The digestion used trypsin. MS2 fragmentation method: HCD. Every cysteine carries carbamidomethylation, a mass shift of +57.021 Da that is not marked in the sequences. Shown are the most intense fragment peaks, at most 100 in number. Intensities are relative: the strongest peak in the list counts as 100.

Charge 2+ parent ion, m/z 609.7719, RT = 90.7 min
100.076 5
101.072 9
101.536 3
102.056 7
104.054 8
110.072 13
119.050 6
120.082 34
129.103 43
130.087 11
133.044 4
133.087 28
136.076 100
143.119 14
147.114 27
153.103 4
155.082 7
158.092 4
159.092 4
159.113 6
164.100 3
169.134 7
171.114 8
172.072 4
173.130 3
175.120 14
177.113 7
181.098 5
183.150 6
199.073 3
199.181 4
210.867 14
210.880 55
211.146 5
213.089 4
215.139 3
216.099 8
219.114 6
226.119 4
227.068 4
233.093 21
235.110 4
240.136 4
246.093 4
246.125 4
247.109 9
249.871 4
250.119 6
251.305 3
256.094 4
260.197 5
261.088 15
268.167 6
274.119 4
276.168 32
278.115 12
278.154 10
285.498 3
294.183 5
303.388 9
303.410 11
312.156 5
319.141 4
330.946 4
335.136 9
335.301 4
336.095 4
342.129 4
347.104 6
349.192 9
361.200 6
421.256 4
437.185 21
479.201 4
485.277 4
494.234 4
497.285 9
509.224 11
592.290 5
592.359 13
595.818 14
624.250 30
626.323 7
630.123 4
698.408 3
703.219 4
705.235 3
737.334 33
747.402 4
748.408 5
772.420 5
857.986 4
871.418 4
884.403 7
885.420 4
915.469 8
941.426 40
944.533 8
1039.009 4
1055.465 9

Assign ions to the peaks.
147.114 y1 +K; 278.154 y2 +M; 349.192 y3 +A; 509.224 y4 +C; 624.250 y5 +D; 737.334 y6 +I; 884.403 y7 +F; 941.426 y8 +G; 1055.465 y9 +N; 278.115 b2 +YN; 335.136 b3 +G; 129.103 y1-H2O; 130.087 y1-NH3; 261.088 b2-NH3; 250.119 a2; 319.141 NGF internal; 347.104 DCA internal; 104.054 immonium M; 120.082 immonium F; 133.044 immonium C(cam); 136.076 immonium Y

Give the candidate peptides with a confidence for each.
YNGFIDCAMK
Estimated probability: 99%

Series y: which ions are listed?
y1, y2, y3, y4, y5, y6, y7, y8 and y9.

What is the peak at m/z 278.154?
m/z 278.154 represents y2, namely the last 2 residues (MK), charge 1+.

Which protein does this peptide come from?
GH13054p (Dmel\CG4995, Q9VKZ5), residues 264 to 273; the same sequence is also encoded elsewhere (other genes: 1).

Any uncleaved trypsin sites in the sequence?
None were missed.